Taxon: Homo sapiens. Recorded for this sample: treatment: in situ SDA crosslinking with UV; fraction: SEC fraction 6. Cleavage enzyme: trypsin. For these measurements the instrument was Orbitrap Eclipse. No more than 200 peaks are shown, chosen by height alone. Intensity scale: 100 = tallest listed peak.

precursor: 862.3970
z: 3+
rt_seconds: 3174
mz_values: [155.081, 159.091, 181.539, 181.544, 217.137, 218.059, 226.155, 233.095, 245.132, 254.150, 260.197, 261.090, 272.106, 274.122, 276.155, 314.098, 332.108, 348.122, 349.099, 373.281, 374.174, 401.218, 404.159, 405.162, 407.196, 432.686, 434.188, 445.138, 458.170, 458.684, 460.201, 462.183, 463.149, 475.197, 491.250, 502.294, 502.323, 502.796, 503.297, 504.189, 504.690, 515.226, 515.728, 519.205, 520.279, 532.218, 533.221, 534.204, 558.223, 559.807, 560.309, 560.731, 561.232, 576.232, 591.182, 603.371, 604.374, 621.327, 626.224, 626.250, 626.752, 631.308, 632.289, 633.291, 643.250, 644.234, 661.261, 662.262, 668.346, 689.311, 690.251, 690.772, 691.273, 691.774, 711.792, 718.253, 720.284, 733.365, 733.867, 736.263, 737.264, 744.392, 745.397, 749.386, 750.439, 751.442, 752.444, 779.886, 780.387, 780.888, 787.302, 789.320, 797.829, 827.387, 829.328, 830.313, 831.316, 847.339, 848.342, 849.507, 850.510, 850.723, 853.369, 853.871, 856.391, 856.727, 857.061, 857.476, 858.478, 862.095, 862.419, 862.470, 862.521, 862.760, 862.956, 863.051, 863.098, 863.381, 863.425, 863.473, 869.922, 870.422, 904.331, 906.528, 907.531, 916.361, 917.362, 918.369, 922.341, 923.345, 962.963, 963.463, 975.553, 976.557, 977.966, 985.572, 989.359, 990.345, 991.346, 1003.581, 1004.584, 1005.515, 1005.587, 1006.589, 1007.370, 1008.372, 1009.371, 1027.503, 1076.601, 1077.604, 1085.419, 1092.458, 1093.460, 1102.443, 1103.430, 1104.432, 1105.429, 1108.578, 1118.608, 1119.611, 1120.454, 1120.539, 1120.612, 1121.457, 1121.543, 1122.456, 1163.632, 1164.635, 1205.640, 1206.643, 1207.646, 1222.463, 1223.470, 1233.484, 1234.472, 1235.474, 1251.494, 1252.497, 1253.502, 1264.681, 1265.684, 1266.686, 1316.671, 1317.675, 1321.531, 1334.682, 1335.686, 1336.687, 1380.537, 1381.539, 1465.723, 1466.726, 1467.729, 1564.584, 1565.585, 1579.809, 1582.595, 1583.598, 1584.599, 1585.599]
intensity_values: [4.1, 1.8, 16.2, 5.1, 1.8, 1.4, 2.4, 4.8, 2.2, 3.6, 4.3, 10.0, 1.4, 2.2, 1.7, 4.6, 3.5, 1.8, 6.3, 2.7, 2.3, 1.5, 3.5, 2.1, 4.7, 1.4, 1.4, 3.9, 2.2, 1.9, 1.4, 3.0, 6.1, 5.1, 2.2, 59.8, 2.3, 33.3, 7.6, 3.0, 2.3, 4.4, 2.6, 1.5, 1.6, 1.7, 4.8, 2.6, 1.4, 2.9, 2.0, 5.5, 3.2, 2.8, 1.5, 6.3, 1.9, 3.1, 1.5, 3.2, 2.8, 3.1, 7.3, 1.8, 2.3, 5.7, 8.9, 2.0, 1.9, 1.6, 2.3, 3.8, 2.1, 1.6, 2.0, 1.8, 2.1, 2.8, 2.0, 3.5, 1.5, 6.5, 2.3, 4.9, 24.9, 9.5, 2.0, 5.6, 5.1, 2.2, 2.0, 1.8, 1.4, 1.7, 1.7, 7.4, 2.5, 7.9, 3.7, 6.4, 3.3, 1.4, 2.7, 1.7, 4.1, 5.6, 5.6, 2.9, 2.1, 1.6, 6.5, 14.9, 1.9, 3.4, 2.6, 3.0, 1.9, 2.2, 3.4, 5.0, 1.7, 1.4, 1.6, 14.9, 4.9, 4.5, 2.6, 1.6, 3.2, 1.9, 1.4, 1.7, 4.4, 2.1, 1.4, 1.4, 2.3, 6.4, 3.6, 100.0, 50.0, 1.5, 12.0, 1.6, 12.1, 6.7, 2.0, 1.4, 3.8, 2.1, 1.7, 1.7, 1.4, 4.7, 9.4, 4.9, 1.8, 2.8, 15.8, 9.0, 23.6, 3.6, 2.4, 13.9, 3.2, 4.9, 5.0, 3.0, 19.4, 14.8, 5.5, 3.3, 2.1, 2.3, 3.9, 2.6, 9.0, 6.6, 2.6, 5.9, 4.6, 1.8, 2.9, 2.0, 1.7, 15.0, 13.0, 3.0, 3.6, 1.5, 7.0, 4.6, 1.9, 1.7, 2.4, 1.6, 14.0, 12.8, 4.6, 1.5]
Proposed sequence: MTGNAGEWC[Carbamidomethyl]LMESDPGVFTELIK [very high, 99%]
Modified residues: carbamidomethylation on C9
Theoretical neutral mass: 2584.1648 Da
Precursor mass error: +1.7 ppm
Matched intensity: 73%
Backbone bonds with an ion: 19 of 22
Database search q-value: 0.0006
Protein match: Ubiquitin carboxyl-terminal hydrolase isozyme L5 (UCHL5, Q9Y5K5)
Species: Homo sapiens
Precursor neutral mass: 2584.169 Da
Assignments: 1003.581 -> y9; 502.294 -> y9^2; 1004.584 -> y9+i; 502.796 -> y9^2+i; 750.439 -> y6; 1120.454 -> b10; 1205.640 -> y11; 1118.608 -> y10; 1334.682 -> y12; 906.528 -> y8; 1206.643 -> y11+i; 1582.595 -> b14; 1121.457 -> b10+i; 1335.686 -> y12+i; 1583.598 -> b14+i; 1007.370 -> b9; 1005.587 -> y9+2i; 261.090 -> ME internal; 751.442 -> y6+i; 1103.430 -> b10-NH3; 1119.611 -> y10+i; 1251.494 -> b11; 661.261 -> b7; 847.339 -> b8; 503.297 -> y9^2+2i; 830.313 -> b8-NH3; 1465.723 -> y13; 1008.372 -> b9+i; 1252.497 -> b11+i; 849.507 -> y7; 990.345 -> b9-NH3; 603.371 -> y5; 463.149 -> MESD internal; 644.234 -> b7-NH3; 857.061 -> precursor-H2O^3+2i; 856.727 -> precursor-H2O^3+i; 1207.646 -> y11+2i; 475.197 -> b5; 907.531 -> y8+i; 1104.432 -> b10-NH3+i; 1122.456 -> b10+2i; 233.095 -> b2; 1102.443 -> b10-H2O; 1466.726 -> y13+i; 314.098 -> ESD-H2O internal; 1584.599 -> b14+2i; 260.197 -> y2; 155.081 -> PG internal; 856.391 -> precursor-H2O^3; 1234.472 -> b11-NH3; 848.342 -> b8+i; 254.150 -> PGV internal; 1380.537 -> b12; 991.346 -> b9-NH3+i; 332.108 -> ESD internal; 404.159 -> b4; 850.510 -> y7+i; 631.308 -> PGVFTE internal; 1336.687 -> y12+2i; 559.807 -> y10^2; 1316.671 -> y12-H2O; 733.365 -> y13^2; 373.281 -> y3; 534.204 -> C[Carbamidomethyl]LME internal; 1235.474 -> b11-NH3+i; 1253.502 -> b11+2i; 831.316 -> b8-NH3+i; 1565.585 -> b14-H2O+i; 1120.612 -> y10+2i; 1233.484 -> b11-H2O; 502.323 -> y4; 989.359 -> b9-H2O; 374.174 -> LME internal; 643.250 -> b7-H2O; 458.170 -> b5-NH3; 491.250 -> FTEL internal; 274.122 -> C[Carbamidomethyl]L internal; 245.132 -> LM internal; 405.162 -> C[Carbamidomethyl]LM internal; 560.309 -> y10^2+i; 1009.371 -> b9+2i; 733.867 -> y13^2+i; 752.444 -> y6+2i; 662.262 -> b7+i; 1317.675 -> y12-H2O+i; 1467.729 -> y13+2i; 604.374 -> y5+i; 348.122 -> MES internal; 217.137 -> LM-CO internal; 1105.429 -> b10-NH3+2i; 159.091 -> immonium W; 829.328 -> b8-H2O; 1092.458 -> a10; 963.463 -> y16^2+i; 1564.584 -> b14-H2O; 869.922 -> y15^2; 532.218 -> b6; 1006.589 -> y9+3i; 1585.599 -> b14+3i; 401.218 -> PGVF internal; 1381.539 -> b12+i; 870.422 -> y15^2+i; 1093.460 -> a10+i; 985.572 -> y9-H2O; 460.201 -> WC[Carbamidomethyl]L internal; 272.106 -> b3-H2O; 962.963 -> y16^2